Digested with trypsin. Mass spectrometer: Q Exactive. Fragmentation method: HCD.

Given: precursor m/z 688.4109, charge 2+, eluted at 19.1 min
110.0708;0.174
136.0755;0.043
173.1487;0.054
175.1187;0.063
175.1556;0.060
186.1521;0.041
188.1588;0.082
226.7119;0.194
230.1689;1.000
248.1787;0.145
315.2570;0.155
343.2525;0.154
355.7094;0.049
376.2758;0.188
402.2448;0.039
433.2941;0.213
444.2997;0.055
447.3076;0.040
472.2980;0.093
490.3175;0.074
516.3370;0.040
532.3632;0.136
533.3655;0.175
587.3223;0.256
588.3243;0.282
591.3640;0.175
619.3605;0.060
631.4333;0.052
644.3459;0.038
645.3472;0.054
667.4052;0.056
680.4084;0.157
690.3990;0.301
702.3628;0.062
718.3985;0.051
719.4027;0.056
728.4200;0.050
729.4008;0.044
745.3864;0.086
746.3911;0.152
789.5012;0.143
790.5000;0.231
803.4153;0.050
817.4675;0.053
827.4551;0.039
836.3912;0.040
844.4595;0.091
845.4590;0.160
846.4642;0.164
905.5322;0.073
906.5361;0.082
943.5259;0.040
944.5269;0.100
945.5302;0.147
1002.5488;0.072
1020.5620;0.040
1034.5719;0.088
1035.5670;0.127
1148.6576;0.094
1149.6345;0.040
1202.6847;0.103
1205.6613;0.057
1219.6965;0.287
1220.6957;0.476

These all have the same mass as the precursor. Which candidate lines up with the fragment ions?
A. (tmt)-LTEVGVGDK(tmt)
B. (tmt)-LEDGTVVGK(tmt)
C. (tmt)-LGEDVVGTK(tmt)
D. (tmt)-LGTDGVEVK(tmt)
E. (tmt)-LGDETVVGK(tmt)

B fits best. The number of matched b and y ions is 4 for A, 12 for B, 3 for C, 2 for D and 9 for E.

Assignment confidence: very high, 99%
Marked peaks: 230.1689 (intact tag); 315.2570 (a1); 343.2525 (b1); 376.2758 (y1); 433.2941 (y2); 444.2997 (a2); 472.2980 (b2); 532.3632 (y3); 587.3223 (b3); 631.4333 (y4); 644.3459 (b4); 745.3864 (b5); 789.5012 (y6); 844.4595 (b6); 943.5259 (b7)